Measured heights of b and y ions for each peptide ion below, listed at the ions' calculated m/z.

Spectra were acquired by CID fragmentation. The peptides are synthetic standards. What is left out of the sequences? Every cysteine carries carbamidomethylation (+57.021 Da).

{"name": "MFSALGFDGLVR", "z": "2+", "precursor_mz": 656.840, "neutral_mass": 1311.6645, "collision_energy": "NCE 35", "peaks": [[274.187, 3, "y2"], [279.116, 7, "b2"], [353.698, 1, "y6++"], [366.148, 4, "b3"], [382.208, 1, "y7++"], [387.271, 1, "y3"], [437.185, 5, "b4"], [438.751, 2, "y8++"], [444.293, 8, "y4"], [474.269, 5, "y9++"], [517.785, 4, "y10++"], [550.269, 22, "b5"], [559.320, 13, "y5"], [591.319, 4, "y11++"], [607.291, 5, "b6"], [706.388, 21, "y6"], [754.359, 4, "b7"], [763.410, 100, "y7"], [869.386, 4, "b8"], [876.494, 27, "y8"], [926.408, 1, "b9"], [947.531, 10, "y9"], [1034.563, 31, "y10"], [1039.492, 3, "b10"], [1138.560, 4, "b11"], [1181.631, 2, "y11"]]}

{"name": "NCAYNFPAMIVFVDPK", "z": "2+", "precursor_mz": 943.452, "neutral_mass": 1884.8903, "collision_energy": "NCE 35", "peaks": [[275.081, 3, "b2"], [346.118, 12, "b3"], [359.193, 6, "y3"], [458.261, 2, "y4"], [509.181, 7, "b4"], [510.283, 1, "y9++"], [558.810, 1, "y10++"], [605.329, 16, "y5"], [623.224, 6, "b5"], [632.344, 1, "y11++"], [689.365, 1, "y12++"], [704.398, 12, "y6"], [770.293, 30, "b6"], [806.416, 1, "y14++"], [817.482, 7, "y7"], [867.345, 1, "b7"], [886.431, 3, "y15++"], [948.522, 1, "y8"], [1019.559, 3, "y9"], [1069.423, 2, "b9"], [1116.612, 100, "y10"], [1182.507, 6, "b10"], [1263.681, 28, "y11"], [1281.575, 8, "b11"], [1377.724, 27, "y12"], [1428.644, 2, "b12"], [1527.712, 8, "b13"], [1540.787, 16, "y13"], [1611.824, 9, "y14"], [1642.739, 9, "b14"], [1739.792, 1, "b15"]]}

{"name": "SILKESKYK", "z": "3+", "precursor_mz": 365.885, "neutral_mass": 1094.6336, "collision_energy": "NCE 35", "peaks": [[147.113, 1, "y1"], [201.123, 8, "b2"], [219.639, 1, "y3++"], [221.655, 1, "b4++"], [263.155, 26, "y4++"], [286.176, 1, "b5++"], [310.176, 2, "y2"], [314.207, 1, "b3"], [327.676, 1, "y5++"], [329.692, 1, "b6++"], [391.724, 4, "y6++"], [393.740, 1, "b7++"], [438.271, 1, "y3"], [442.302, 2, "b4"], [448.266, 100, "y7++"], [475.271, 1, "b8++"], [504.808, 3, "y8++"], [525.303, 1, "y4"], [571.345, 7, "b5"], [654.346, 5, "y5"], [658.377, 1, "b6"], [782.441, 1, "y6"], [786.472, 1, "b7"]]}

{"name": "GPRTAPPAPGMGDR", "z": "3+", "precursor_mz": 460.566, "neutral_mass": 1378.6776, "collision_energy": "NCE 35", "peaks": [[155.081, 1, "b2"], [156.095, 1, "b3++"], [174.087, 1, "y3++"], [175.119, 1, "y1"], [239.608, 1, "y4++"], [242.137, 1, "b5++"], [290.146, 1, "y2"], [290.664, 3, "b6++"], [311.183, 1, "b3"], [316.645, 100, "y6++"], [339.190, 8, "b7++"], [347.167, 3, "y3"], [374.709, 56, "b8++"], [400.690, 1, "y8++"], [412.230, 1, "b4"], [423.235, 5, "b9++"], [449.216, 8, "y9++"], [451.746, 9, "b10++"], [478.208, 3, "y4"], [483.267, 3, "b5"], [517.266, 5, "b11++"], [535.229, 4, "y5"], [535.258, 4, "y11++"], [545.777, 1, "b12++"], [580.320, 1, "b6"], [603.290, 2, "b13++"], [613.309, 1, "y12++"], [632.282, 27, "y6"], [677.373, 1, "b7"], [703.319, 2, "y7"], [748.410, 38, "b8"], [800.372, 1, "y8"], [897.425, 1, "y9"], [902.484, 1, "b10"]]}

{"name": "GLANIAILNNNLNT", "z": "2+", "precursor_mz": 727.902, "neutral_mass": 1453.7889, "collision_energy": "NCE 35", "peaks": [[234.108, 3, "y2"], [242.150, 1, "b3"], [347.193, 1, "y3"], [356.193, 4, "b4"], [461.235, 1, "y4"], [469.277, 20, "b5"], [540.314, 20, "b6"], [575.278, 5, "y5"], [653.398, 75, "b7"], [689.321, 28, "y6"], [766.482, 33, "b8"], [802.405, 100, "y7"], [880.525, 9, "b9"], [915.489, 33, "y8"], [986.527, 33, "y9"], [994.568, 5, "b10"], [1099.611, 6, "y10"], [1108.611, 4, "b11"], [1213.654, 3, "y11"], [1221.695, 19, "b12"], [1284.691, 1, "y12"], [1335.738, 1, "b13"]]}